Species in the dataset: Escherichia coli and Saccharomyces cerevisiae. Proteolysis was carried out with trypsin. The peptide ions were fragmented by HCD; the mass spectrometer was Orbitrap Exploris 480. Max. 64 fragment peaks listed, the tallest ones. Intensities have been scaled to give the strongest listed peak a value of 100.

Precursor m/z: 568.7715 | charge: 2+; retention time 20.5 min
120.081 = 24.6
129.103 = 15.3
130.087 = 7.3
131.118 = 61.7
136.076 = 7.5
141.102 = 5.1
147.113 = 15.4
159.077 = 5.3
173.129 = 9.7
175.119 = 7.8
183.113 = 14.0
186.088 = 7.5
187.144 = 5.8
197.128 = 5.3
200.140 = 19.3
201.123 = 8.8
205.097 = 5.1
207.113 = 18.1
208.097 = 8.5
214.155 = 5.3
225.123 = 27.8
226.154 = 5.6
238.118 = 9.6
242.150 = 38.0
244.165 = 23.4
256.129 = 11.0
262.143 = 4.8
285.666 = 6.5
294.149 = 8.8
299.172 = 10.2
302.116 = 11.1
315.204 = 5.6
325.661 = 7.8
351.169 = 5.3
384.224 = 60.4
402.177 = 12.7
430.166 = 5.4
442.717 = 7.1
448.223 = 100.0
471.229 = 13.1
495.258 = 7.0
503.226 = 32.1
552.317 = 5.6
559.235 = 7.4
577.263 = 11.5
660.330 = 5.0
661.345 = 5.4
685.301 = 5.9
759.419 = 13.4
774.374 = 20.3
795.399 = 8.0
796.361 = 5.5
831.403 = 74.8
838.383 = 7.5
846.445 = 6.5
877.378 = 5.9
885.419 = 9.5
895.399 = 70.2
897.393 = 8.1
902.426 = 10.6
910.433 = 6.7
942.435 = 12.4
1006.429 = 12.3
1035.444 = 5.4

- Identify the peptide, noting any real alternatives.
  IQGGGFEPGM(+15.99)K
Est. probability: 0.99

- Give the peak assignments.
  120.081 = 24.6 immonium F
129.103 = 15.3 y1-H2O
130.087 = 7.3 y1-NH3
131.118 = 61.7 none
136.076 = 7.5 none
141.102 = 5.1 none
147.113 = 15.4 y1
159.077 = 5.3 none
173.129 = 9.7 none
175.119 = 7.8 none
183.113 = 14.0 none
186.088 = 7.5 none
187.144 = 5.8 none
197.128 = 5.3 none
200.140 = 19.3 none
201.123 = 8.8 none
205.097 = 5.1 none
207.113 = 18.1 none
208.097 = 8.5 none
214.155 = 5.3 a2
225.123 = 27.8 b2-NH3
226.154 = 5.6 none
238.118 = 9.6 none
242.150 = 38.0 b2
244.165 = 23.4 none
256.129 = 11.0 none
262.143 = 4.8 none
285.666 = 6.5 none
294.149 = 8.8 y2
299.172 = 10.2 b3
302.116 = 11.1 PGM(+15.99) internal
315.204 = 5.6 none
325.661 = 7.8 none
351.169 = 5.3 y3
384.224 = 60.4 y4-CH4SO
402.177 = 12.7 none
430.166 = 5.4 none
442.717 = 7.1 none
448.223 = 100.0 y4
471.229 = 13.1 none
495.258 = 7.0 none
503.226 = 32.1 y10-H2O 2+
552.317 = 5.6 none
559.235 = 7.4 none
577.263 = 11.5 y5
660.330 = 5.0 none
661.345 = 5.4 none
685.301 = 5.9 none
759.419 = 13.4 none
774.374 = 20.3 y8-CH4SO
795.399 = 8.0 none
796.361 = 5.5 none
831.403 = 74.8 y9-CH4SO
838.383 = 7.5 y8
846.445 = 6.5 none
877.378 = 5.9 none
885.419 = 9.5 none
895.399 = 70.2 y9
897.393 = 8.1 none
902.426 = 10.6 none
910.433 = 6.7 none
942.435 = 12.4 none
1006.429 = 12.3 y10-NH3
1035.444 = 5.4 none

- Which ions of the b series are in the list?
  b2 and b3.